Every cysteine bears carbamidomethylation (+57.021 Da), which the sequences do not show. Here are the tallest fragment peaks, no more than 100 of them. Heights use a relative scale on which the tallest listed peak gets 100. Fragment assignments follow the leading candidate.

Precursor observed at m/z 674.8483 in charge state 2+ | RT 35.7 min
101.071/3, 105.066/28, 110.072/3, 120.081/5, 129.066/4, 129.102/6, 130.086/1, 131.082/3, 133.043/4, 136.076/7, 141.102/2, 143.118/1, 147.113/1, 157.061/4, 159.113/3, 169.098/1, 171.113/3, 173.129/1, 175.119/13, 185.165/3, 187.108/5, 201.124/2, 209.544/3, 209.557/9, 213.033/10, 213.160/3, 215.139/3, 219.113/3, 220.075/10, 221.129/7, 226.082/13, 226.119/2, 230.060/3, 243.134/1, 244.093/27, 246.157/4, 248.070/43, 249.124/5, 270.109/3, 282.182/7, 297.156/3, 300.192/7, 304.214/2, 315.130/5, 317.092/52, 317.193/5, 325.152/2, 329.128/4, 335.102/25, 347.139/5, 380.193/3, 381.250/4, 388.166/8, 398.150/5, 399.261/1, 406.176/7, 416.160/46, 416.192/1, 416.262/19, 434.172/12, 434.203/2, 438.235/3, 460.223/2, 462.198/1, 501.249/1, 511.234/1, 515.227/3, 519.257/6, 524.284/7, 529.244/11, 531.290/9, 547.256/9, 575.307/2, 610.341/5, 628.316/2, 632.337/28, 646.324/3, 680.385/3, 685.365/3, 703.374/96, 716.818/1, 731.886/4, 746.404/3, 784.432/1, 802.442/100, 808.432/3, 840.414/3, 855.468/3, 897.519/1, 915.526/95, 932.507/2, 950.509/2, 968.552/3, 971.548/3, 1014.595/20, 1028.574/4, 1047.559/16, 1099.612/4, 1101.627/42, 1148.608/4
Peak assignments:
mz,ion
175.119,y1 +R
246.157,y2 +A
317.193,y3 +A
416.262,y4 +V
531.290,y5 +D
632.337,y6 +T
703.374,y7 +A
802.442,y8 +V
915.526,y9 +L
1014.595,y10 +V
1101.627,y11 +S
248.070,b2 +SC
335.102,b3 +S
434.172,b4 +V
547.256,b5 +L
646.324,b6 +V
685.365,y7-H2O
784.432,y8-H2O
897.519,y9-H2O
230.060,b2-H2O
317.092,b3-H2O
416.160,b4-H2O
529.244,b5-H2O
628.316,b6-H2O
220.075,a2
406.176,a4
519.257,a5
143.118,internal VA-CO
159.113,internal SV-CO
169.098,internal SV-H2O
171.113,internal VA
185.165,internal VL-CO
187.108,internal SV
213.160,internal VL
282.182,internal SVL-H2O
300.192,internal SVL
329.128,internal CSV-H2O
347.139,internal CSV
399.261,internal SVLV
460.223,internal CSVL
133.043,imm C(cam)
Peptide: SCSVLVATDVAAR [high]
Chemical formula: C55H97N17O20S; Calculated mass: 1347.6816 Da; Bond coverage: 11 of 12; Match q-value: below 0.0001; Protein: ATP-dependent RNA helicase (dbpA, Q0KFL0); Location: 300-312
Apparently also in the isolation window: GADAFVAGSVTPAAGGKYEVR (3+, m/z 675.01): b2 129.066, b3 244.093, b4 315.130, b5 462.198, y7 808.432, y9 950.509, y10 1047.559, y11 1148.608

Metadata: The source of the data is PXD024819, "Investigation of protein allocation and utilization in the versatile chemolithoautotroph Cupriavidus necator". Sampled organism(s): Cupriavidus necator H16. Recorded for this sample: strain: H16 (DSM 428); genome: GCA_000009285.2; material: whole cells; setting: chemostat steady state; medium: minimal medium, ammonium limitation (fructose carbon source); dilution rate: 0.25 per hour. The proteins underwent trypsin digestion. Instrument = Q Exactive HF; fragmentation = HCD.